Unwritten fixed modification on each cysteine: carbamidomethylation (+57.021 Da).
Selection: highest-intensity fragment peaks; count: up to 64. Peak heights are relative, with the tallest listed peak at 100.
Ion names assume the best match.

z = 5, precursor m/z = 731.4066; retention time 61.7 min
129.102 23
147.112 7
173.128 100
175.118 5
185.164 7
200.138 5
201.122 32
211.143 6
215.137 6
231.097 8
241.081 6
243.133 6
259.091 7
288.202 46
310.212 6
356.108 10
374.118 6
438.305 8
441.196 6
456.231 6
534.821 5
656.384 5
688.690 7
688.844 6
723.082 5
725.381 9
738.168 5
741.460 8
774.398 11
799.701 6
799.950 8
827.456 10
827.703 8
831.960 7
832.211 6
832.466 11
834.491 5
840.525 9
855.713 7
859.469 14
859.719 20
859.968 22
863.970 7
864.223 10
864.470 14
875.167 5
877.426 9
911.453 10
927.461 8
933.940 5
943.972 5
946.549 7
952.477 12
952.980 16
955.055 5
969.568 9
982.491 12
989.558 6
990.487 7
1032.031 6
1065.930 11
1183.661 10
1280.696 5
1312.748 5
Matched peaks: 147.112 [y1]; 741.460 [y6]; 840.525 [y7]; 969.568 [y8]; 534.821 [y9^2]; 1183.661 [y10]; 656.384 [y11^2]; 955.055 [y16^2]; 832.466 [y21^3]; 875.167 [y22^3]; 946.549 [y24^3]; 989.558 [y25^3]; 201.122 [b2]; 129.102 [y1-H2O]; 441.196 [b4-H2O]; 173.128 [a2]; 356.108 [internal EED-H2O]; 374.118 [internal EED]
Possible identities:
1) SLEEDLETLKSLEKENKELLKDVEVVRPLEK, 90%
Modified residues: none
Chemical formula: C160H274N40O56
Calculated monoisotopic mass: 3651.9822 Da
Precursor mass error: +3.9 ppm
Explained intensity: 39%
Protein: Nestin (NES, P48681)
Protein's organism: Homo sapiens
Measured neutral mass: 3651.997 Da
Stretches of unproven order: S1-L2, E3-L6, T8-L9, S11-E15, N16-L20, V26-E30

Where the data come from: The analysed material came from Homo sapiens. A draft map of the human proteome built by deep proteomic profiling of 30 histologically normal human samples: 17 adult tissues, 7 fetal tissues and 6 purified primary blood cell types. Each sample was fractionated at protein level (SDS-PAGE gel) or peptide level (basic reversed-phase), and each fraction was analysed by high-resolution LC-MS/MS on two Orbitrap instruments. Sample conditions: clinical group: histologically normal; time: fetal; material: heart; extract: basic reversed-phase peptide fractionation; method: basic reversed-phase fractionation, LTQ Orbitrap Elite; fraction: 03. Peptides were produced with trypsin as the protease. Fragmentation | HCD.